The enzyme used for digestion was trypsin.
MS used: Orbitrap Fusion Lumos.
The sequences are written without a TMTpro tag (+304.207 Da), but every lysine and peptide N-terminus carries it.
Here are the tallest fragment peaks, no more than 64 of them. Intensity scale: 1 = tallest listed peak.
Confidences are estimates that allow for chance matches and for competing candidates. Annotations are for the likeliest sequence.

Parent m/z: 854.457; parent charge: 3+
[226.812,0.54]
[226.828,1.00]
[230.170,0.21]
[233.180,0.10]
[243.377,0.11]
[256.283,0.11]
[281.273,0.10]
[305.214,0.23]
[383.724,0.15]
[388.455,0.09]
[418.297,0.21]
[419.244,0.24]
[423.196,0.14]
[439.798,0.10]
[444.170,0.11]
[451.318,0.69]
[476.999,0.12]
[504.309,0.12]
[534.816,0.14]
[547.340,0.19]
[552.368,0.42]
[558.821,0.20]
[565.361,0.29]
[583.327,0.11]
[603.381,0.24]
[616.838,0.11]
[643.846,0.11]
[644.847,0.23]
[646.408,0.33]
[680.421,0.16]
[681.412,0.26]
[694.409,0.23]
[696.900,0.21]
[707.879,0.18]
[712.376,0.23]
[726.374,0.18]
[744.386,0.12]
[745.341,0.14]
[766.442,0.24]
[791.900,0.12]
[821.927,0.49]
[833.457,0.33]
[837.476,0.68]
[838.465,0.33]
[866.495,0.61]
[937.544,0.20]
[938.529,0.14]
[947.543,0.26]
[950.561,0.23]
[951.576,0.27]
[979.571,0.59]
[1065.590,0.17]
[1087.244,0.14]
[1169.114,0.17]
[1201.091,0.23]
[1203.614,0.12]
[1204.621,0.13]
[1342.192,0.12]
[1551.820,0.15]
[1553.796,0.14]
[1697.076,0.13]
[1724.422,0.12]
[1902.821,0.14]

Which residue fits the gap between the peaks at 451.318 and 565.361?
The residue mass of asparagine (N) is 114.043, which matches the gap of 114.043.

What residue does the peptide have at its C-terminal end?
It is lysine (K).

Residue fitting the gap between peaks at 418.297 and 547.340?
A gap of 129.043 fits glutamate (E), residue mass 129.043.

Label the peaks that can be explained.
ion	m/z
y1 +K	451.318
y2 +N	565.361
y3 +E	694.409
y11++	791.900
b1 +L	418.297
b2 +E	547.340
b3 +V	646.408
b5 +YG	866.495
b6 +I	979.571
b7++ +H	558.821
b9++ +N(deam)G	644.847
b10++ +Y	726.374
y6-CH4SO	947.543
a6	951.576
int. GIHN(deam)	423.196
whole tag	305.214

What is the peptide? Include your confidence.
{"LEVYGIHN(deam)GYVGM(ox)IENK": "strong, 95%"}

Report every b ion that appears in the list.
b1, b2, b3, b5, b6, b7, b9 and b10.

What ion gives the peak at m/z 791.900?
Assignment for m/z 791.900: y11++, i.e. the last 11 residues (HNGYVGMIENK), charge 2+.